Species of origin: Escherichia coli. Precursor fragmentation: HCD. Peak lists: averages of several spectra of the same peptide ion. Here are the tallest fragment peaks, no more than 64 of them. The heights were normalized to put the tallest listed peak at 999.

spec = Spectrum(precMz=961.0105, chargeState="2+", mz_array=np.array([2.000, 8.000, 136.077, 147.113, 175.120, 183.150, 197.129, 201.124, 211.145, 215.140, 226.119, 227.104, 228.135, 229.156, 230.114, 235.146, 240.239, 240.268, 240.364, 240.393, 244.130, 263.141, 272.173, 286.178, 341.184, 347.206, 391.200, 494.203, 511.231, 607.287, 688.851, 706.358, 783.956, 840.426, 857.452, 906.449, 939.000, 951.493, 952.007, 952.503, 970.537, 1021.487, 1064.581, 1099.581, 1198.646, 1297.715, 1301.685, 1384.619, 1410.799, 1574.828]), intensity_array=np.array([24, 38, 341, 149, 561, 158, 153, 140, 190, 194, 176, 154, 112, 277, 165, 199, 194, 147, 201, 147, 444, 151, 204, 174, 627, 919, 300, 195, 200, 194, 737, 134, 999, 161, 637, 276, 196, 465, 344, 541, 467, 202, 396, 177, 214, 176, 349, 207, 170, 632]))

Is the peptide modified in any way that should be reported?
Yes, cyclisation to pyroglutamate on Q1.

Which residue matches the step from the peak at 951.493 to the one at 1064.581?
The interval measures 113.088 and matches leucine or isoleucine (L/I), residue mass 113.084.

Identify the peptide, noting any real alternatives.
Q(-17.03)GADRIVVELPGIQDTAR (confidence 99%)

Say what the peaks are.
175.12: y1 +R
347.21: y3 +TA
857.45: y8
970.54: y9 +L
1099.58: y10 +E
1198.65: y11 +V
1297.72: y12 +V
1410.80: y13 +I
783.96: y14²⁺ +R
511.23: b5
951.49: b9
1064.58: b10 +L
1574.83: b15
840.43: y8-NH3
494.20: b5-NH3
607.29: b6-NH3
706.36: b7-NH3
952.01: parent-H2O²⁺
952.50: parent-NH3²⁺
183.15: internal-LP-CO
211.15: internal-LP

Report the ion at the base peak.
It is y14²⁺ at m/z 783.956: the last 14 residues (RIVVELPGIQDTAR), charge 2+.

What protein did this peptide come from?
Protein translocase subunit SecD (secD, P0AG90), residues 251 to 268.

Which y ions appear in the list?
y1, y3, y8, y9, y10, y11, y12, y13 and y14.